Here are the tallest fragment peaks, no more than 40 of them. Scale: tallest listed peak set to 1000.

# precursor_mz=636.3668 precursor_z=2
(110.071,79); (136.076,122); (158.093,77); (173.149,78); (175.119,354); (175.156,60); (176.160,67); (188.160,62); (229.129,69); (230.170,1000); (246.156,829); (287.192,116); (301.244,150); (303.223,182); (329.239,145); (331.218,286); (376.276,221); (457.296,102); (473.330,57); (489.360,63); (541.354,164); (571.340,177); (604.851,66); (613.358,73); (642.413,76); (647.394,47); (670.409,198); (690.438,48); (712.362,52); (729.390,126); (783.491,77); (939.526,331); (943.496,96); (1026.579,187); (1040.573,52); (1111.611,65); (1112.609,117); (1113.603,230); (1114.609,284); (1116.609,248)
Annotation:
- y1, 175.119
- y2, 246.156
- y8, 943.496
- b1, 329.239
- b2, 457.296
- b3, 571.340
- b4, 670.409
- b5, 783.491
- b7, 1026.579
- y1-NH3, 158.093
- y2-NH3, 229.129
- a1, 301.244
- a4, 642.413
- intact tag, 230.170
Sequence: [TMT6plex]-VQNVLQDAR 99%
Chemical formula: C51[13C]4H95N16[15N]O17; Mass error: -0.5 ppm; Matched intensity: 52%; Protein match: RCG56853, isoform CRA_a (Slc25a53, A6KNU8); Species: Rattus norvegicus; Stretches of unproven order: Q6-D7

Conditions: Origin (species): Rattus norvegicus. Conditions of this sample: strain: INS-1E; material: cell lysate; medium: Krebs-Ringer bicarbonate HEPES buffer; multiplexed conditions: high glucose 16.7 mM and low glucose 2.5 mM at 5, 30 and 60 min. Enzymatic digestion was performed using trypsin. Data were collected on LTQ Orbitrap Elite.